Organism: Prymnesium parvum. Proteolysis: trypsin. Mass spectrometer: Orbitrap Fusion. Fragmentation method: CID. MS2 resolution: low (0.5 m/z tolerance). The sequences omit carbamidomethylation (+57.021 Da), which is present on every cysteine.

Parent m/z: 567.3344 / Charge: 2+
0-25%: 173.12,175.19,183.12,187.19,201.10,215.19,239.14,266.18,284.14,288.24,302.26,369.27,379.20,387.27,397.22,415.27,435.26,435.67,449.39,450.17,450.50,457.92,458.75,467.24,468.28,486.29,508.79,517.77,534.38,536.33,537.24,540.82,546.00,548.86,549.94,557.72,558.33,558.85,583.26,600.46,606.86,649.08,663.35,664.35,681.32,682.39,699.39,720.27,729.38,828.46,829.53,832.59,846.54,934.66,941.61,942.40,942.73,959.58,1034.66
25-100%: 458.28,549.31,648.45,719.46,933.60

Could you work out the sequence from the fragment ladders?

The precursor ion at m/z 567.3344 carries charge 2+, so its neutral mass is 1132.654 Da.

In the y series, reading runs from the C-terminus and begins at water plus a proton (19.018):
y1 175.19: +156.17 = R
y2 288.24: +113.05 = L/I
y3 435.26: +147.02 = F
y4 534.38: +99.12 = V
y5 648.45: +114.07 = N
y6 719.46: +71.01 = A
y7 832.59: +113.13 = L/I
y8 933.60: +101.01 = T
y9 1034.66: +101.06 = T
Gap between the last y ion and the whole peptide (MH+): 99.00 = V

Start at 1.007 (a proton) and follow the b series from the N-terminus:
b2 201.10: +200.09 = possibly A + E, or L/I + S, or T + V
b3 302.26: +101.16 = T
b4 415.27: +113.01 = L/I
b5 486.29: +71.02 = A
b7 699.39: +213.10 = possibly G + R, or N + V
b8 846.54: +147.15 = F
b9 959.58: +113.04 = L/I
Mass difference, last b ion to MH+ minus H2O: 156.07 = R

Peptide match VTTLANVFLR; calc. mass 1132.660 Da. These steps cannot tell L from I.

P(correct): 99%
Annotated peaks: a2 (173.12), y1 (175.19), b2 (201.10), b3-H2O (284.14), y2 (288.24), b3 (302.26), a4 (387.27), b4-H2O (397.22), b4 (415.27), y3 (435.26), a5 or y8-H2O 2+ (458.28), y8 2+ (467.24), b5 (486.29), y9 2+ (517.77), y4 (534.38), precursor-H2O 2+ (558.33), b6-NH3 (583.26), y5 (648.45), b7-NH3 (682.39), b7 (699.39), y6 (719.46), y6 isotope (720.27), b8-NH3 (829.53), y7 (832.59), b8 (846.54), y8 (933.60), y8 isotope (934.66), b9-H2O (941.61), b9 (959.58), y9 (1034.66)